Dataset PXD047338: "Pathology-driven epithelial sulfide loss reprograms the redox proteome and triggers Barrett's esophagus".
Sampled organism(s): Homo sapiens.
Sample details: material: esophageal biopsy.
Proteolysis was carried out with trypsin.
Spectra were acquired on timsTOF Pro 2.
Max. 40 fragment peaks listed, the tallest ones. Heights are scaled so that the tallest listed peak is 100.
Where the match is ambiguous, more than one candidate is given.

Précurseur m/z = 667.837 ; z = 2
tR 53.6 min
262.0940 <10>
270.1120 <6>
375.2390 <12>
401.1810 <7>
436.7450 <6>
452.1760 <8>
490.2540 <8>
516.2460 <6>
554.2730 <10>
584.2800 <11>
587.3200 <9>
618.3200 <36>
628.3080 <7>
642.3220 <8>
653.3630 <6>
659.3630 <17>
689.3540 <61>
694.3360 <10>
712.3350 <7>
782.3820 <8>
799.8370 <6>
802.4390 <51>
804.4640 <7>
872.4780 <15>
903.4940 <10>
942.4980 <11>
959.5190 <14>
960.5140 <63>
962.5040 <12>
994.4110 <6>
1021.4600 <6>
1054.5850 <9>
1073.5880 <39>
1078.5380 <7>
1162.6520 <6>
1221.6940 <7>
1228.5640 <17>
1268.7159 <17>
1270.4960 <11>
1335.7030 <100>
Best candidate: NM(ox)LGTLAGAN(deam)SLR
Certainty: 98%
Elemental formula: C54H95N17O20S
Theoretical neutral mass: 1333.6660 Da
Explained intensity: 46%
Bond coverage: 8 of 12
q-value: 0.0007
Residues the ladder does not order: N1-M2, G8-A9, S11-R13
Ions assigned:
mz,ion
375.24,y3
490.25,y4
618.32,y6
628.31,b6-H2O
653.36,b7-CH4SO
689.35,y7
802.44,y8
903.49,y9
942.50,y10-H2O
960.51,y10
1073.59,y11